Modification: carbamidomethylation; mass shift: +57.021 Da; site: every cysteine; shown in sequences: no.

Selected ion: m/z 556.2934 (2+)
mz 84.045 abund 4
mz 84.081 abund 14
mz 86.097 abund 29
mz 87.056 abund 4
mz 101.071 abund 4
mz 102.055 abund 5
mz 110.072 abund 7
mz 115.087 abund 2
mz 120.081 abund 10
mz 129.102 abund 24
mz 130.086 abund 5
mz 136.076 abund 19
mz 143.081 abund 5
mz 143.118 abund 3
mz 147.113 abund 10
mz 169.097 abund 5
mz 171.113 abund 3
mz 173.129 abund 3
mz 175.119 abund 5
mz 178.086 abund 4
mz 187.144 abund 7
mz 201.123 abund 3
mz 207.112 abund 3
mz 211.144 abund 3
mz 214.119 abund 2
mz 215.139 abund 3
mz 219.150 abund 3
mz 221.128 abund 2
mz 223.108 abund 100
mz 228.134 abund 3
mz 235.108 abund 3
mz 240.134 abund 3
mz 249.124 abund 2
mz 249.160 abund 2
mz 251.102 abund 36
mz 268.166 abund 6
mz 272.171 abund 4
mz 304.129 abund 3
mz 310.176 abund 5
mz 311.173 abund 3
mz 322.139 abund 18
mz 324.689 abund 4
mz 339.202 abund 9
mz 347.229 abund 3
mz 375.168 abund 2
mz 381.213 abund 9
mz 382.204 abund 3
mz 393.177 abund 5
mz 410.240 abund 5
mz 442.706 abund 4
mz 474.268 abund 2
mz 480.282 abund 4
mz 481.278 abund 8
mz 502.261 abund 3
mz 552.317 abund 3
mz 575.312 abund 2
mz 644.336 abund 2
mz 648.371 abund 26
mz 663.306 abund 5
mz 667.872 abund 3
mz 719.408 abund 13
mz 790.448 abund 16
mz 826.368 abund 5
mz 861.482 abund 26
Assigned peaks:
y1 +K: 147.11
y2 +Y: 310.18
y3 +A: 381.21
y4 +V: 480.28
y6 +PA: 648.37
y6++: 324.69
y7 +A: 719.41
y8 +A: 790.45
y9 +A: 861.48
b2 +SY: 251.10
b3 +A: 322.14
b4 +A: 393.18
y1-H2O: 129.10
y1-NH3: 130.09
b3-H2O: 304.13
b4-H2O: 375.17
a2: 223.11
internal AA-CO: 115.09
internal AA: 143.08
internal AV-CO: 143.12
internal AP: 169.10
internal AV: 171.11
internal YA-CO: 207.11
internal AAA: 214.12
internal YA: 235.11
internal AAP: 240.13
internal PAV: 268.17
internal AAAP: 311.17
internal APAV: 339.20
immonium K-NH3: 84.08
immonium Y: 136.08
Top candidate: SYAAAPAVAYK, probability 99%
PTMs: none | Theoretical neutral mass: 1110.5710 Da | Error: +1.2 ppm | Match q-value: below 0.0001 | From protein: Uncharacterized protein (A0A7M6W8E5) | Species: Nasonia vitripennis | Order not fixed by the main ion series: S1-Y2, P6-A7

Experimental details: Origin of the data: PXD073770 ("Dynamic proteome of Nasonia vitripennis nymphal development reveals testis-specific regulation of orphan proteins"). organism=Nasonia vitripennis. Digested with trypsin. Spectra from Q Exactive HF.